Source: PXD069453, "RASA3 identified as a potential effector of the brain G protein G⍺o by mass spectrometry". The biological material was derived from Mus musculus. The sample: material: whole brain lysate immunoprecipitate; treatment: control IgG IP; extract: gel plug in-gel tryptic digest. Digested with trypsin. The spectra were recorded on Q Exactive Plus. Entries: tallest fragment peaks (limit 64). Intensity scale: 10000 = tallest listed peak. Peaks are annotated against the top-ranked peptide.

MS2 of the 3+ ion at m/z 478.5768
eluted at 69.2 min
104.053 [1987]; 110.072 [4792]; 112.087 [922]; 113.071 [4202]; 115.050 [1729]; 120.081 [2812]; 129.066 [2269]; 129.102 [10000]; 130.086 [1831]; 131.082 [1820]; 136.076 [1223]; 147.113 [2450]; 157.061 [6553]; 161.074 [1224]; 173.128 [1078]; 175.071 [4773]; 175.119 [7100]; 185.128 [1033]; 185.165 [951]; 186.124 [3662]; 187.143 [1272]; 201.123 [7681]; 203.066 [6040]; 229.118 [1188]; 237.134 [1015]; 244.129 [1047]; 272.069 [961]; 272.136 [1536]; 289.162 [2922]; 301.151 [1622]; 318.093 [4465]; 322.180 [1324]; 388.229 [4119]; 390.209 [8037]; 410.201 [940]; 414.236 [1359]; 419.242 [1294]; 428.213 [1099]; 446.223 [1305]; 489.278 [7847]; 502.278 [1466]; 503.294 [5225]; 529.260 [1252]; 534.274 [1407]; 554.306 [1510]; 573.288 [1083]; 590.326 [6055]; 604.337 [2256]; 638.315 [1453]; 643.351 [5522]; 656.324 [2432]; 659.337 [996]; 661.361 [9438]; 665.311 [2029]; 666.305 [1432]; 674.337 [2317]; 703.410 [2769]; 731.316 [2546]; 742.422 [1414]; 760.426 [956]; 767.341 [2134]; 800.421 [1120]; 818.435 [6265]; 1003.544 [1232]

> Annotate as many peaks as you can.
175.119 is y1, 289.162 is y2, 388.229 is y3, 489.278 is y4, 590.326 is y5, 703.410 is y6, 818.435 is y7, 1003.544 is y9, 502.278 is y9(2+), 203.066 is b2, 318.093 is b3, 731.316 is b7, 573.288 is b11(2+), 272.136 is y2-NH3, 800.421 is y7-H2O, 175.071 is a2, 301.151 is internal GKD, 414.236 is internal DLGK, 112.087 is immonium R-NH3

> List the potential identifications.
SDDLGKDLTTVNR (99%)
Probable second peptide in the scan: DIKDTTVGTLSQR, charge 3, m/z 478.59; its peaks: 229.118 is b2, 390.209 is y3, 503.294 is y4, 604.337 is y5, 661.361 is y6, 674.337 is b6, 760.426 is y7